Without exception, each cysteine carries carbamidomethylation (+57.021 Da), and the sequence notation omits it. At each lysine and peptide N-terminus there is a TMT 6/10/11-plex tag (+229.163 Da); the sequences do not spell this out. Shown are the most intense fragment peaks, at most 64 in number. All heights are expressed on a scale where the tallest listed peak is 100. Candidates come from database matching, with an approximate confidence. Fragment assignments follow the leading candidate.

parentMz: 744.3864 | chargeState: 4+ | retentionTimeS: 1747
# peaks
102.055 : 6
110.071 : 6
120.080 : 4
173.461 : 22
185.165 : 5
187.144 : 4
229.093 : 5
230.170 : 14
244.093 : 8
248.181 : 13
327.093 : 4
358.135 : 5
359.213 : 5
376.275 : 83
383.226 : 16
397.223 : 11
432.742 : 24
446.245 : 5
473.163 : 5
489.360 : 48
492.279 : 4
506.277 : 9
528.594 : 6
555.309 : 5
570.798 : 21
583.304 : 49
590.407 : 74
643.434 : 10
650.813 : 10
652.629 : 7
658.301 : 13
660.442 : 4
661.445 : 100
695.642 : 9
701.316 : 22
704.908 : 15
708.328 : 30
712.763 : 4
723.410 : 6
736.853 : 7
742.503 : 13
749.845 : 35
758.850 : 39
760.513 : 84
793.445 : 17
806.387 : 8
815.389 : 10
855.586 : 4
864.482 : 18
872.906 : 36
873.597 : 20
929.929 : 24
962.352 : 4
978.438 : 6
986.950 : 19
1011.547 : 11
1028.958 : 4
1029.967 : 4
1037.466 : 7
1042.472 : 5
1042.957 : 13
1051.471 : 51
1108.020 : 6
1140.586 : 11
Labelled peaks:
* 376.275 = y1 +K
* 489.360 = y2 +I
* 590.407 = y3 +T
* 661.445 = y4 +A
* 760.513 = y5 +V
* 873.597 = y6 +I
* 359.213 = b1 +E
* 446.245 = b2 +S
* 583.304 = b3 +H
* 793.445 = b5 +PL
* 397.223 = b5++
* 864.482 = b6 +A
* 432.742 = b6++
* 1011.547 = b7 +F
* 506.277 = b7++
* 1140.586 = b8 +E
* 570.798 = b8++
* 650.813 = b9++ +C
* 708.328 = b10++ +D
* 758.850 = b11++ +T
* 815.389 = b12++ +L
* 872.906 = b13++ +D
* 929.929 = b14++ +N
* 986.950 = b15++ +N
* 1051.471 = b16++ +E
* 1108.020 = b17++ +I
* 643.434 = y4-H2O
* 742.503 = y5-H2O
* 855.586 = y6-H2O
* 749.845 = b11-H2O++
* 806.387 = b12-H2O++
* 978.438 = b15-NH3++
* 1042.472 = b16-H2O++
* 1042.957 = b16-NH3++
* 555.309 = a3
* 229.093 = internal NN
* 244.093 = internal NE
* 358.135 = internal NNE
* 473.163 = internal DNNE
* 102.055 = Imm-E
* 110.071 = Imm-H
* 120.080 = Imm-F
* 230.170 = whole tag
Putative peptide: ESHPLAFECDTLDNNEIVATIK
Probability correct: 99%
Elemental formula: C124[13C]8H210N30[15N]2O43S
Calculated monoisotopic mass: 2973.5159 Da
From protein: Sperm acrosome membrane-associated protein 1 (SPACA1, Q9HBV2)
Taxon: Homo sapiens
Measured neutral mass: 2973.516 Da

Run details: The sample material stems from Homo sapiens. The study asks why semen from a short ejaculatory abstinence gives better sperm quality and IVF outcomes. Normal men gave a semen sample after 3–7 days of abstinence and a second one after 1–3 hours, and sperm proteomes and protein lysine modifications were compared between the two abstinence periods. Sample conditions: material: sperm from semen; clinical group: normal. The digest was prepared with trypsin. The instrument was Orbitrap Fusion, and the fragmentation method was HCD.